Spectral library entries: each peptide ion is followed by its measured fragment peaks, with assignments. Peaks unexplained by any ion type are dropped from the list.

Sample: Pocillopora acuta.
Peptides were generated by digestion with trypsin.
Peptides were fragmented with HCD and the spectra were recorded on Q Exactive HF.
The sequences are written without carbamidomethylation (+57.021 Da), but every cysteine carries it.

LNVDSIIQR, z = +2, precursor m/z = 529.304
[84.045,8] immonium Q-NH3, [86.097,100] immonium L/I, [87.056,3] immonium N, [88.040,3] immonium D, [101.071,5] immonium Q,
[175.119,14] y1, [200.139,6] a2, [211.107,5] b2-NH3, [228.134,21] b2, [286.148,2] y2-NH3,
[303.177,3] y2, [327.203,2] b3, [416.260,4] y3, [616.379,18] y5, [731.404,20] y6,
[830.474,16] y7, [944.521,6] y8
Probability correct: 99%

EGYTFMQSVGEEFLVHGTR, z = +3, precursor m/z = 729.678
[175.119,21] y1, [187.071,24] b2, [333.188,31] y3, [350.135,9] b3, [433.171,29] b4-H2O,
[470.248,64] y4, [569.316,41] y5, [572.790,23] y10++, [580.237,11] b5-H2O, [622.322,12] y11++,
[665.841,20] y12++, [682.403,28] y6, [720.866,25] y13-H2O++, [721.361,29] y13-NH3++, [795.391,21] y14++,
[829.470,37] y7, [868.929,9] y15++, [869.433,16] y15++ M+1, [958.509,36] y8, [1087.556,16] y9,
[1144.573,100] y10, [1243.639,25] y11, [1330.676,42] y12
Probability correct: 99%

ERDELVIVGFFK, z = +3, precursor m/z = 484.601
[102.055,3] a1, [120.081,44] immonium F, [129.102,20] y1-H2O, [130.086,6] y1-NH3, [147.113,21] y1,
[157.097,2] internal VG, [177.102,4] internal GF-CO, [185.165,21] internal LV-CO, [205.097,5] internal GF, [213.160,11] internal LV,
[215.140,2] internal EL-CO, [221.128,3] y3++, [225.123,2] internal EL-H2O, [243.133,2] internal EL, [256.608,2] b4-H2O++,
[269.125,2] b2-NH3, [270.180,7] internal IVG, [276.170,9] y2-H2O, [286.152,3] b2, [294.181,38] y2,
[299.175,3] y5++, [304.164,15] internal VGF, [352.165,4] internal GFF, [355.716,2] y6++, [371.688,3] b6++,
[401.176,6] b3, [417.250,3] internal IVGF, [423.238,5] y3-H2O, [441.251,10] y3, [451.233,3] internal VGFF,
[498.270,63] y4, [502.226,8] a4, [512.209,4] b4-H2O, [530.221,59] b4, [597.339,62] y5,
[615.309,12] a5, [625.294,4] b5-H2O, [626.286,2] b5-NH3, [643.304,100] b5, [710.423,41] y6,
[714.378,28] a6, [724.356,4] b6-H2O, [742.372,85] b6, [809.502,6] y7, [827.463,8] a7,
[837.445,2] b7-H2O, [855.453,28] b7
Probability correct: 99%